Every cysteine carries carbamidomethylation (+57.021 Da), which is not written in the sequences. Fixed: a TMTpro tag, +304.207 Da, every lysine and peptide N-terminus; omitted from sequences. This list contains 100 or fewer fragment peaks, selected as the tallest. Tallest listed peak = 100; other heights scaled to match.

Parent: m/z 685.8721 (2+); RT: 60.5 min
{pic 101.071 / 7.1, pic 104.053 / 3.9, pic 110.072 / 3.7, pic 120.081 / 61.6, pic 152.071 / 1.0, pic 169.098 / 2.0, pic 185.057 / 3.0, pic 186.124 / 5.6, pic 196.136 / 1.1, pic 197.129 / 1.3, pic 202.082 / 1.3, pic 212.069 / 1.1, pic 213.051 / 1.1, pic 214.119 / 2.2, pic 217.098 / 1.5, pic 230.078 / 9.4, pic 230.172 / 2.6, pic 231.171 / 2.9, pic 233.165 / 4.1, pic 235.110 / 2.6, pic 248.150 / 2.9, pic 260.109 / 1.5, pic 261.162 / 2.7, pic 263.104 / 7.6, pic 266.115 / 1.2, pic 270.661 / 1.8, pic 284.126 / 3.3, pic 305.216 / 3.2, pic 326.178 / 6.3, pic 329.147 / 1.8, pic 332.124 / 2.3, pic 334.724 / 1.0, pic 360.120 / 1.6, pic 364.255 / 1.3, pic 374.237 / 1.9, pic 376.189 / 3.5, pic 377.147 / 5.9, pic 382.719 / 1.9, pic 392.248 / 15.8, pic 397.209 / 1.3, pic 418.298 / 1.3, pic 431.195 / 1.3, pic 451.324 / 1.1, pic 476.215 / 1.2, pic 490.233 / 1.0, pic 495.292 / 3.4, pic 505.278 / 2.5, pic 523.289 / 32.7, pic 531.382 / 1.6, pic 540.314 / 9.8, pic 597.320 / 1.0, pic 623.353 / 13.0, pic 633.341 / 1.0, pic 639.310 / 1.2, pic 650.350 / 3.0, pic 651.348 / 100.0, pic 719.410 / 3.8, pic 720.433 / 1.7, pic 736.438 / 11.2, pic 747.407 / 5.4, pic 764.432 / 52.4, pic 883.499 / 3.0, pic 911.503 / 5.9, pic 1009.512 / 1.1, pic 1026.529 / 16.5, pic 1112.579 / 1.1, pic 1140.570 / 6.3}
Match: SMQLFDNVI, near certain
Calculated mass: 1369.7236 Da | Bond coverage: 7 of 8 | From protein: A-type potassium channel modulatory protein KCNIP2 (Kcnip2, Q9JJ69) | Protein positions: 262-270 | Protein's organism: Mus musculus | Order not shown by the fragments: V8-I9
Fragment assignments: 101.071: immonium Q, 104.053: immonium M, 120.081: immonium F, 186.124: internal NV-CO, 202.082: internal DN-CO, 214.119: internal NV, 230.078: internal DN, 231.171: y2, 233.165: internal LF-CO, 235.110: internal FD-CO, 260.109: internal MQ, 261.162: internal LF, 263.104: internal FD, 305.216: intact tag, 329.147: internal DNV, 364.255: a1, 376.189: internal LFD, 377.147: internal FDN, 392.248: b1, 476.215: internal FDNV, 490.233: internal LFDN, 495.292: a2, 505.278: b2-H2O, 523.289: b2, 623.353: a3, 633.341: b3-H2O, 651.348: b3, 736.438: a4, 747.407: b4-NH3, 764.432: b4, 911.503: b5, 1026.529: b6, 1112.579: a7, 1140.570: b7

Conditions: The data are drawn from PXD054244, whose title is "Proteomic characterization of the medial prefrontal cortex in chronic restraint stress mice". Species sampled: Mus musculus. Experimental condition: material: medial prefrontal cortex. The protease here was trypsin. The instrument used was Orbitrap Fusion Lumos.